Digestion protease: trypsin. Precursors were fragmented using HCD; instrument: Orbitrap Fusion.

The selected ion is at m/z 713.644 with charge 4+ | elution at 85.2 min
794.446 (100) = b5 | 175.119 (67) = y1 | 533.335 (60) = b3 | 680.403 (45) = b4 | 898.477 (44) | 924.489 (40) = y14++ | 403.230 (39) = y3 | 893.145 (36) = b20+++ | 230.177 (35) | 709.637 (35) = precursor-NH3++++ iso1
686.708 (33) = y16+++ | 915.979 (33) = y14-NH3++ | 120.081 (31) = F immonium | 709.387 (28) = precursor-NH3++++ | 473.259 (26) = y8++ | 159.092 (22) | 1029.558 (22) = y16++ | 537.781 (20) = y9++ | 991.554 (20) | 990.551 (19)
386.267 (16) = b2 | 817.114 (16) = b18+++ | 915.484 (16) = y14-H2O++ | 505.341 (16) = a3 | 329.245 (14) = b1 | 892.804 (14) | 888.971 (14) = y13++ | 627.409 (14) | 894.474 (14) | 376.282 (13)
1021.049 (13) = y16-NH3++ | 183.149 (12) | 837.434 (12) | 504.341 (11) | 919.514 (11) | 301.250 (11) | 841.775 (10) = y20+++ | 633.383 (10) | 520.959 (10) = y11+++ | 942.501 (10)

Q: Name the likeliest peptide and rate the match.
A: (+229.16)-VGFFNPIASEK(+229.16)EEGTRLDLDR, confident, 99%

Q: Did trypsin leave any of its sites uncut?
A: The missed-cleavage count is 2, with no cut after K11 and R16.

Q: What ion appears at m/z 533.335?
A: The identity of the m/z 533.335 peak is b3: the first 3 residues (VGF), charge 1+.

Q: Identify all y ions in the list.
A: y1, y3, y8, y9, y11, y13, y14, y16 and y20.

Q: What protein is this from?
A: Small ribosomal subunit protein bS16 (rpsP, P0A7T5), residues 36 to 56.